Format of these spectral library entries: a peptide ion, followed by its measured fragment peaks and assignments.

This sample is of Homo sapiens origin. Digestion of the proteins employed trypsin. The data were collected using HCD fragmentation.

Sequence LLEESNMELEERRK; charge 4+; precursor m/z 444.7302
101.071 3
102.055 25 imm. E
104.053 30 imm. M
110.072 23
120.081 16
129.066 4
129.102 28 y(1)-H2O+
130.086 13 y(1)-NH3+
131.081 4
136.076 32
143.118 4
147.113 18 y(1)+
149.044 7
157.133 5
167.055 13
171.113 4
185.128 6
195.076 5
197.129 9
199.071 3 ES-H2O internal
199.180 44 a(2)+
201.123 20
202.082 4 SN internal
204.134 11
210.025 3
213.087 4
215.139 25 LE-CO internal
217.081 5 ES internal
225.043 4
225.123 4 LE-H2O internal
227.175 25 b(2)+
229.118 12
230.163 8 y(3)++
230.635 5
231.097 4 EE-CO internal
233.094 3 ME-CO internal
241.082 10 EE-H2O internal
243.134 15 LE internal
259.092 8 EE internal
260.197 6
261.090 5 ME internal
286.175 3
294.682 17 y(4)++
310.103 5
313.198 5
328.114 7
341.017 9
351.698 26
356.219 11 b(3)+
359.028 100
359.203 13 y(5)++
372.176 6 LEE internal
406.741 4 y(6)-H2O++
407.222 15
407.715 6
415.745 96 y(6)++
416.218 20
429.088 15
442.241 5
460.247 7
462.749 8
471.261 29 y(7)-H2O++
480.267 96 y(7)++
481.737 19
485.260 12 b(4)+
494.796 3
495.764 13
527.772 6
528.263 4
537.273 6 y(8)-NH3++
538.759 5
539.268 3
540.319 9
544.322 5
544.833 5
545.786 53 y(8)++
552.305 12
563.994 6
585.290 5
590.858 4
594.296 15 y(9)-NH3++
602.810 12 y(9)++
604.859 4
616.828 5
628.806 5
629.294 4
637.809 12 y(10)-NH3++
646.325 12 y(10)++
686.336 4 b(6)+
693.323 7
694.337 7
702.330 11 y(11)-NH3++
705.353 4
710.850 6 y(11)++
712.350 17
757.848 4
775.365 4 y(12)++
818.429 4
919.482 6
990.516 4
Probability correct: 0.99